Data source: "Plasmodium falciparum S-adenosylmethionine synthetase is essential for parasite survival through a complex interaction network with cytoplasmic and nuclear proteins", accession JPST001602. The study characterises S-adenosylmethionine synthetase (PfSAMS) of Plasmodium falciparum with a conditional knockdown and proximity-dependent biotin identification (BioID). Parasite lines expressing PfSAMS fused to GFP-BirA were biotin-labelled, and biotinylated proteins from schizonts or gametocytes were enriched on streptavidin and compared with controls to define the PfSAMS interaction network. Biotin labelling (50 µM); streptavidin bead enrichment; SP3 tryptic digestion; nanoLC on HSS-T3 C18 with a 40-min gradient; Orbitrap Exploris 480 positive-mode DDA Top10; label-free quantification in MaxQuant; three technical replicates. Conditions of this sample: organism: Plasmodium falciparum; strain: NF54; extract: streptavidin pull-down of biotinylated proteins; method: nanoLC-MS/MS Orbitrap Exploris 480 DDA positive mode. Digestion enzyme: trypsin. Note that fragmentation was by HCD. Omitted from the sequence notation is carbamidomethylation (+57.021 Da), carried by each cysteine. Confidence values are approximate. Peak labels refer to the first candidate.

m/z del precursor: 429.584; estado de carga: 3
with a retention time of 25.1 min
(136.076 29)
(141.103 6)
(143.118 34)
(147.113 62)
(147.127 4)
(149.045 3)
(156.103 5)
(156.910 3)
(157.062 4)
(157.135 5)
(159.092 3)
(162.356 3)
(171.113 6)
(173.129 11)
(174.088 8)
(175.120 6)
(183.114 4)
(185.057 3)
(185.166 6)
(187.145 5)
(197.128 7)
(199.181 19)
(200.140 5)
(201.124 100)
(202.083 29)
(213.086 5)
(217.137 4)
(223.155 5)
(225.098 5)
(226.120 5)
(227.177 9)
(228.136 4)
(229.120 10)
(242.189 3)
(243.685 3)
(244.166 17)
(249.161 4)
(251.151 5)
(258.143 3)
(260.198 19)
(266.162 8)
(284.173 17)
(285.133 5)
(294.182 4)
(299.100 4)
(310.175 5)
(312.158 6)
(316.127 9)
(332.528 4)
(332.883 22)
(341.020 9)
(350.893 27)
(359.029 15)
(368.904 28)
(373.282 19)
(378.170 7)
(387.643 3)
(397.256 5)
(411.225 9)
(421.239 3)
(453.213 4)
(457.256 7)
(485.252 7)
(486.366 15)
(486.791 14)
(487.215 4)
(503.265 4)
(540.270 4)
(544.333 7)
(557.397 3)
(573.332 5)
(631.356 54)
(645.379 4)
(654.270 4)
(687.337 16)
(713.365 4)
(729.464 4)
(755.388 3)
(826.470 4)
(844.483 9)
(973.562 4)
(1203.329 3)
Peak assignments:
147.113,y1
174.088,a2
185.057,b2-NH3
187.145,y3 2+
202.083,b2
242.189,y2-H2O
243.685,y4 2+
260.198,y2
373.282,y3
486.366,y4
486.791,y9 2+
826.470,y8-H2O
844.483,y8
Possible identities: {"NSIKDDGALLIK": 0.99}
PTMs: none; Bonds covered: 7 of 11; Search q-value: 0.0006